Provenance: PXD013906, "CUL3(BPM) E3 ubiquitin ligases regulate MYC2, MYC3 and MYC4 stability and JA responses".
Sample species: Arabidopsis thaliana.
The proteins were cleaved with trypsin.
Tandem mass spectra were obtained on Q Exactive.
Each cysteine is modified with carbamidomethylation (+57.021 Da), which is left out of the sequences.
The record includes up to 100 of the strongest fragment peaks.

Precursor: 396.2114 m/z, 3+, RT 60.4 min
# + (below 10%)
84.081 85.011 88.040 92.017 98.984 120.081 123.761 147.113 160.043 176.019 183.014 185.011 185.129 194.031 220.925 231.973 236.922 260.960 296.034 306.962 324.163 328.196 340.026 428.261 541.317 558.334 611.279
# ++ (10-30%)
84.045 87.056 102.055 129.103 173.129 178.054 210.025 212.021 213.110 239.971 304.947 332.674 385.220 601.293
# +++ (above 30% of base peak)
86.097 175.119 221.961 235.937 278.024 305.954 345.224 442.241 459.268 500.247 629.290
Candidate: RLDDEVNGLR
Estimated confidence: very strong, 99%
Precursor error: +1.8 ppm
Observed mass: 1185.612 Da
Peak identities:
  84.045 E-H2O immonium
  86.097 L/I immonium
  87.056 N immonium
  88.040 D immonium
  102.055 E immonium
  175.119 y1
  328.196 y3-NH3
  345.224 y3
  385.220 b3
  442.241 y4-NH3
  459.268 y4
  500.247 b4
  558.334 y5
  601.293 a5
  611.279 b5-H2O
  629.290 b5